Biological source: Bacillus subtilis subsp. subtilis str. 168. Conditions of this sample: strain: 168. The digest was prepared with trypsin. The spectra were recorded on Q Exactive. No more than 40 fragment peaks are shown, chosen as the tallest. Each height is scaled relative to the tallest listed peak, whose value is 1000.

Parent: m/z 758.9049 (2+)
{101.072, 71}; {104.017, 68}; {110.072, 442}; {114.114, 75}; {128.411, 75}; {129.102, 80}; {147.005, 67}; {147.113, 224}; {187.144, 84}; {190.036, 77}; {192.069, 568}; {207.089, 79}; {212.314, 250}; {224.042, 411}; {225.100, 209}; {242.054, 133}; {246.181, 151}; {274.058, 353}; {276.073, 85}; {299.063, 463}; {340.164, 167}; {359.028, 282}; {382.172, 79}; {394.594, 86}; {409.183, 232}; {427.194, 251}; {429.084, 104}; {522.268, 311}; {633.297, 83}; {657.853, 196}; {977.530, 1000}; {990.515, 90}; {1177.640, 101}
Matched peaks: y9 (977.530), Imm-H (110.072), b5-H2O (522.268), b4 (427.194), b4-H2O (409.183), y1 (147.113), int. HS (225.100), y12++ (657.853), b3 (340.164), y2 (246.181), y11 (1177.640), y1-H2O (129.102), int. HS-H2O (207.089)
Suggested sequence: TTHSIPDSYGIVVK - highly likely
Precursor error: +1.3 ppm; Share of listed intensity explained: 50%; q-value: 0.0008; Protein match: Ribonuclease J1 (rnjA, Q45493); Position in protein: 140-153; Organism: Bacillus subtilis